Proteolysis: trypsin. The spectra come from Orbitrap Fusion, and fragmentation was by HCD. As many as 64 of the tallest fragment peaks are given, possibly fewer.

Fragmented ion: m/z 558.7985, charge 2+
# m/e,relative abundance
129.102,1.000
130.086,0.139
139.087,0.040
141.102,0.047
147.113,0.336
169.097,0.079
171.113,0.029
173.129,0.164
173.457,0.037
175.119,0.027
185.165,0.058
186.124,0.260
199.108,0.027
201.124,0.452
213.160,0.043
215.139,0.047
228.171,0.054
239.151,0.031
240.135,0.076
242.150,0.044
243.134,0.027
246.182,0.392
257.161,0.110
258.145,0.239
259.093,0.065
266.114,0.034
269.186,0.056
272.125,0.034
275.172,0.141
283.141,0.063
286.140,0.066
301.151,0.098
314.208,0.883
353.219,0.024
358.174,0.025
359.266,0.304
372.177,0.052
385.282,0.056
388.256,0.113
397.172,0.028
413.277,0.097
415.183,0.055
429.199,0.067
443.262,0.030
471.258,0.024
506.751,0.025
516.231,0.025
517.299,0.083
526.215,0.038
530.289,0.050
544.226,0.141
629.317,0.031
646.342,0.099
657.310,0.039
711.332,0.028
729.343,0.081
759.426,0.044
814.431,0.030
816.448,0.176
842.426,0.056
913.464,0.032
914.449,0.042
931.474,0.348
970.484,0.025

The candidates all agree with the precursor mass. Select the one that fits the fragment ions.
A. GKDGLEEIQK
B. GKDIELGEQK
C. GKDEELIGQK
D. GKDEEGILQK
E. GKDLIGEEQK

A

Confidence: 0.99
Ions assigned: {"147.113": "y1 +K", "275.172": "y2 +Q", "388.256": "y3 +I", "517.299": "y4 +E", "646.342": "y5 +E", "759.426": "y6 +L", "816.448": "y7 +G", "931.474": "y8 +D", "530.289": "y9^2+ +K", "186.124": "b2 +GK", "301.151": "b3 +D", "358.174": "b4 +G", "471.258": "b5 +L", "729.343": "b7 +EE", "842.426": "b8 +I", "970.484": "b9 +Q", "129.102": "y1-H2O", "130.086": "y1-NH3", "257.161": "y2-H2O", "258.145": "y2-NH3", "629.317": "y5-NH3", "913.464": "y8-H2O", "914.449": "y8-NH3", "169.097": "b2-NH3", "283.141": "b3-H2O", "711.332": "b7-H2O", "443.262": "a5", "814.431": "a8", "286.140": "DGL internal", "372.177": "LEE internal", "415.183": "DGLE internal", "429.199": "GLEE internal"}